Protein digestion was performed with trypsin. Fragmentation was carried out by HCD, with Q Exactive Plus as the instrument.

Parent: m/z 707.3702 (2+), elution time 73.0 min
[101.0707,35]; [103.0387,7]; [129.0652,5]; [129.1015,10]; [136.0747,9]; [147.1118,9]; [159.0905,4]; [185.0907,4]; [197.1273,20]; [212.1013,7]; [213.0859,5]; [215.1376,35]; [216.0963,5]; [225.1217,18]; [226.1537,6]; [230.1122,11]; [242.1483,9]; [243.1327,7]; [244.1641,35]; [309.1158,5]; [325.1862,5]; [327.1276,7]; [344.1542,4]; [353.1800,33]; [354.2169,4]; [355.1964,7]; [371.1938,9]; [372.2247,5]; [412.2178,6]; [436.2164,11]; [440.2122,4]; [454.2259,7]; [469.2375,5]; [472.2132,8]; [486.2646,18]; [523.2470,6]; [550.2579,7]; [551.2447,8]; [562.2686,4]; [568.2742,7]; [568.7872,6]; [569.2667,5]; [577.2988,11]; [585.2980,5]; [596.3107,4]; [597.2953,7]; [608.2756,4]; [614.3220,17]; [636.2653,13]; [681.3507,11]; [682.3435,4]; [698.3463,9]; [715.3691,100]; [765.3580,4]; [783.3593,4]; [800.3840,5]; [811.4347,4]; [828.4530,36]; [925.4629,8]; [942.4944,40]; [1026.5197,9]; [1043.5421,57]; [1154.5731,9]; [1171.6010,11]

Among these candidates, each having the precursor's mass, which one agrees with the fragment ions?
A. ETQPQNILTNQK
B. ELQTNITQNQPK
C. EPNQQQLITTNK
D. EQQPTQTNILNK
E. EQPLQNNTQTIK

Select B (ELQTNITQNQPK).

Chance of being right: 99%
What each peak is:
- 147.1118: y1 +K
- 244.1641: y2 +P
- 372.2247: y3 +Q
- 486.2646: y4 +N
- 614.3220: y5 +Q
- 715.3691: y6 +T
- 828.4530: y7 +I
- 942.4944: y8 +N
- 1043.5421: y9 +T
- 1171.6010: y10 +Q
- 243.1327: b2 +EL
- 371.1938: b3 +Q
- 129.1015: y1-H2O
- 226.1537: y2-H2O
- 355.1964: y3-NH3
- 469.2375: y4-NH3
- 597.2953: y5-NH3
- 698.3463: y6-NH3
- 925.4629: y8-NH3
- 1026.5197: y9-NH3
- 1154.5731: y10-NH3
- 577.2988: y10-H2O(2+)
- 225.1217: b2-H2O
- 353.1800: b3-H2O
- 454.2259: b4-H2O
- 568.2742: b5-H2O
- 681.3507: b6-H2O
- 682.3435: b6-NH3
- 215.1376: a2
- 212.1013: int(QT-H2O)
- 216.0963: int(TN)
- 230.1122: int(QT)
- 242.1483: int(LQ)
- 344.1542: int(QTN)
- 472.2132: int(TQNQ)
- 101.0707: immonium Q